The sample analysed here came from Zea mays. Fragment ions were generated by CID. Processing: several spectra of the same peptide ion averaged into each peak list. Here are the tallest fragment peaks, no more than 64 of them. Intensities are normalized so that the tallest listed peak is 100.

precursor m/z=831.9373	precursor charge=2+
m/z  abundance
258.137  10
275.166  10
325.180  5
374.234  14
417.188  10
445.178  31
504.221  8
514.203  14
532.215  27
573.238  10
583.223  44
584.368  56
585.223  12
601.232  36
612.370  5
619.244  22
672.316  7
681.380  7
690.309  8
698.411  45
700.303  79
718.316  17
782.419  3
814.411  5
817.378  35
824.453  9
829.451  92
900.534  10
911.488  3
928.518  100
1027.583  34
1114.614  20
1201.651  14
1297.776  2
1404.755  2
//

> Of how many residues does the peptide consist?
The peptide is 14 residues long.

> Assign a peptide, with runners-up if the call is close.
1. QWFSSVVMNPLVQK (prob. 99%)

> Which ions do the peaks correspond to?
y8+ 928.518, y7+ 829.451, y5+ 584.368, y6+ 698.411, b7-NH3+ 817.378, y9+ 1027.583, b3-NH3+ 445.178, b4-NH3+ 532.215, b5-NH3+ 619.244, y10+ 1114.614, b6-NH3+ 718.316, y11+ 1201.651, y3+ 374.234, y2+ 275.166, y6-NH3+ 681.380, int(NPL) 325.180, y8-NH3+ 911.488

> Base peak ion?
That's y8+ at m/z 928.518, in other words the last 8 residues (VMNPLVQK), charge 1+.

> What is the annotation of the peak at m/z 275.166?
At m/z 275.166 the ion is y2+, which denotes the last 2 residues (QK), charge 1+.